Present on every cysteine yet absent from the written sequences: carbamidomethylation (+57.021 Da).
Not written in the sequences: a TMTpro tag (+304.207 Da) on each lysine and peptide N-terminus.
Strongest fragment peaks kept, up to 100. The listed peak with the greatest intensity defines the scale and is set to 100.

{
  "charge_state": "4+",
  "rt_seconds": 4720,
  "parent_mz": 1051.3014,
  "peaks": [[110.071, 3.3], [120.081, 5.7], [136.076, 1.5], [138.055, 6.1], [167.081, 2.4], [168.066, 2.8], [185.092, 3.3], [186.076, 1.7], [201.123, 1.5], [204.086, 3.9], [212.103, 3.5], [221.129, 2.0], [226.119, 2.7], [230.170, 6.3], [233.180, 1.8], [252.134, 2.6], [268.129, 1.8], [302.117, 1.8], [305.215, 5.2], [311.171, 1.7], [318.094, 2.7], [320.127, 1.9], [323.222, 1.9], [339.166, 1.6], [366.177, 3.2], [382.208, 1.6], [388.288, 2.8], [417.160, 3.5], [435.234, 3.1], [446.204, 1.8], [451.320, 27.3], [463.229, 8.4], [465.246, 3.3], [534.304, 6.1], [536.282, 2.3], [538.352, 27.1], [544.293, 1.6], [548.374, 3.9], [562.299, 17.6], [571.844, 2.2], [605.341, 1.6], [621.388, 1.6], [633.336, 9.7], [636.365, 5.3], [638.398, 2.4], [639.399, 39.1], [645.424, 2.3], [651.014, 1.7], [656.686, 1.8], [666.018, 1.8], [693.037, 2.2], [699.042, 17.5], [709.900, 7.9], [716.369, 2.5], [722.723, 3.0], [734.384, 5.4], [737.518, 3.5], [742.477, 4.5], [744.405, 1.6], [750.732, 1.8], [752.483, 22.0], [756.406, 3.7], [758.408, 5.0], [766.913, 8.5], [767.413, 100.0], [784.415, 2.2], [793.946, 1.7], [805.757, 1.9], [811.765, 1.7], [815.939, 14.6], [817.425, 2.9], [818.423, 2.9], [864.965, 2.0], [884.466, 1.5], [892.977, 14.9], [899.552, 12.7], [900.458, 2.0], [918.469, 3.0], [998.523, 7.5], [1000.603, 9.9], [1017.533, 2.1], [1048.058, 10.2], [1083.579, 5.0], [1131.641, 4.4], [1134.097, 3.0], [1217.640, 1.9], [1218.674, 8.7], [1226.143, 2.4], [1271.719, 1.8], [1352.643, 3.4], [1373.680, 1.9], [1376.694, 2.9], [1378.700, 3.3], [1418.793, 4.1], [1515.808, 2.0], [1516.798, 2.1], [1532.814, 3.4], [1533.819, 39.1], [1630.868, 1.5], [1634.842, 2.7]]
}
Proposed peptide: KFGNSEFDPPGPNVATTTVSDDVSMTFITSK, probability 99%
PTMs: only the fixed ones | Molecular formula: C168[13C]21H296N38[15N]6O60S | Theoretical neutral mass: 4201.1711 Da | Mass error: +1.3 ppm | Share of listed intensity explained: 72% | Backbone bonds with an ion: 19 of 30 | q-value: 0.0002 | Protein's organism: Homo sapiens | Order taken from the database: F2-S5, P10-G11, P12-N13, T17-V23
Ions assigned: imm(F) 120.081 | int TV 201.123 | int PN 212.103 | int PPG 252.134 | int SMT-H2O 302.117 | whole tag 305.215 | int PNV 311.171 | int SDD 318.094 | int SMT 320.127 | int PGPN 366.177 | int PNVA 382.208 | int VSDD 417.160 | y(1) 451.320 | int PPGPN 463.229 | int PGPNV 465.246 | int PGPNVA 536.282 | y(2) 538.352 | int PPGPNV 562.299 | b(5) 2+ 571.844 | y(3)-H2O 621.388 | b(6) 2+ 636.365 | y(3) 639.399 | b(7) 2+ 709.900 | b(1) 737.518 | y(4) 752.483 | b(8)-H2O 2+ 758.408 | b(8) 2+ 767.413 | b(9) 2+ 815.939 | b(11)-NH3 2+ 884.466 | b(11) 2+ 892.977 | y(5) 899.552 | b(13) 2+ 998.523 | y(6) 1000.603 | b(14) 2+ 1048.058 | b(15) 2+ 1083.579 | y(7) 1131.641 | b(16) 2+ 1134.097 | y(8) 1218.674 | b(18)-H2O 2+ 1226.143 | b(6) 1271.719 | b(7) 1418.793 | b(8)-H2O 1515.808 | b(8)-NH3 1516.798 | b(8) 1533.819 | b(9) 1630.868

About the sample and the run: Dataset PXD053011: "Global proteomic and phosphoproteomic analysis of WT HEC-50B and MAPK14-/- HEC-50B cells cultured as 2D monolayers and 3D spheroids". Source organism: Homo sapiens. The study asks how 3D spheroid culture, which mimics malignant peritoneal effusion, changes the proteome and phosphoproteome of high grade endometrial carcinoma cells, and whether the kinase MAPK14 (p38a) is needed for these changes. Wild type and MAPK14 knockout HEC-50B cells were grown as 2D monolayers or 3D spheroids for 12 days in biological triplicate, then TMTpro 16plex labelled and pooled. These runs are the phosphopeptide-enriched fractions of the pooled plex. The sample: strain: HEC-50B; material: cells; time: 12 days culture; extract: phosphopeptides (Fe-NTA enrichment); mixed conditions: wild type and MAPK14 knockout, 2D monolayer and 3D spheroid; fraction: 1. Digestion was done with trypsin. Tandem mass spectra were obtained on Orbitrap Exploris 480 by means of HCD fragmentation.